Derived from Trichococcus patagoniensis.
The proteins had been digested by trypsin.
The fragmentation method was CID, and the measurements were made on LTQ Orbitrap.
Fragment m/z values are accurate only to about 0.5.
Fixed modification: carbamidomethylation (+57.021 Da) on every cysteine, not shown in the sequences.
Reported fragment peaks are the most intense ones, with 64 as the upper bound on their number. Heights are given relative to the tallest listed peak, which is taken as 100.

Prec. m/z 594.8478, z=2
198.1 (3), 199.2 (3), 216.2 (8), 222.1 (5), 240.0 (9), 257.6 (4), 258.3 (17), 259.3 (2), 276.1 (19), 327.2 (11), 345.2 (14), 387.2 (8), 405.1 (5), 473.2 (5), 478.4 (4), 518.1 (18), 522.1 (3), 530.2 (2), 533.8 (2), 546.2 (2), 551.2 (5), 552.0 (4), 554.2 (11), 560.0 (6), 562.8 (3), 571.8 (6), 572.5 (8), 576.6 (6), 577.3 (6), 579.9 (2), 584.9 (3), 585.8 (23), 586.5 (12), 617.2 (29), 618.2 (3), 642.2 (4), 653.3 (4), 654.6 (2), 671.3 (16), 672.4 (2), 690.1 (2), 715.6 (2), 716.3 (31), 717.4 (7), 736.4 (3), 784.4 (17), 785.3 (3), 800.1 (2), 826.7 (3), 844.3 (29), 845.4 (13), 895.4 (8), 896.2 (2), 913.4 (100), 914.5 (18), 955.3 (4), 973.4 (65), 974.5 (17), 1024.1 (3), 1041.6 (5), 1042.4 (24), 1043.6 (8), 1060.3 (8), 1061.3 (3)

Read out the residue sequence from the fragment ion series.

Charge 2+ and m/z 594.8478 put the neutral mass of the precursor at 1187.681 Da.

y series, read from the C-terminus, starting from water plus a proton (19.018):
y2 276.1: +257.1 = a gap (could be A + W, or C(+57.02) + P, or E + K/Q, or R + T, in either order)
y3 405.1: +129.0 = E
y4 518.1: +113.0 = L/I
y5 617.2: +99.1 = V
y6 716.3: +99.1 = V
y7 844.3: +128.0 = K/Q
y8 973.4: +129.1 = E
Last y ion to whole peptide (MH+): 215.3 = a gap (could be K/Q + S, or N + T, in either order)

From the N-terminus, the b series, with one proton (1.007) as its origin:
b? 345.2: +344.2 = a stretch that the mass alone does not identify
b? 473.2: +128.0 = K/Q
b? 671.3: +198.1 = a gap (could be P + T, or V + V, in either order)
b? 784.4: +113.1 = L/I
b? 913.4: +129.0 = E
b? 1042.4: +129.0 = E
Last b -> MH+ - H2O (whole peptide): 128.3 = K/Q

Sequence with mass gaps: <215.3>E(K/Q)VVLEE(K/Q). Read L as L or I.

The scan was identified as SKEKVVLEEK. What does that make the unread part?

The gap of 215.3 is SK, calculated 215.127.
Its calculated mass is 1187.676 Da, and the precursor gives 1187.681.

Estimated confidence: 0.99
Assigned peaks: b2-H2O (198.1), y2 (276.1), b6-H2O^2 or b3-H2O (327.2), b3 (345.2), y3 (405.1), b4 (473.2), y4 (518.1), b5-H2O (554.2), precursor-H2O^2 (585.8), precursor-NH3^2 (586.5), y5 (617.2), y5 13C (618.2), b6-H2O (653.3), b6 (671.3), b6 13C (672.4), y6 (716.3), y6 13C (717.4), b7 (784.4), b7 13C (785.3), y7 (844.3), y7 13C (845.4), b8-H2O (895.4), b8-H2O 13C (896.2), b8 (913.4), b8 13C (914.5), y8 (973.4), y8 13C (974.5), b9 (1042.4), b9 13C (1043.6)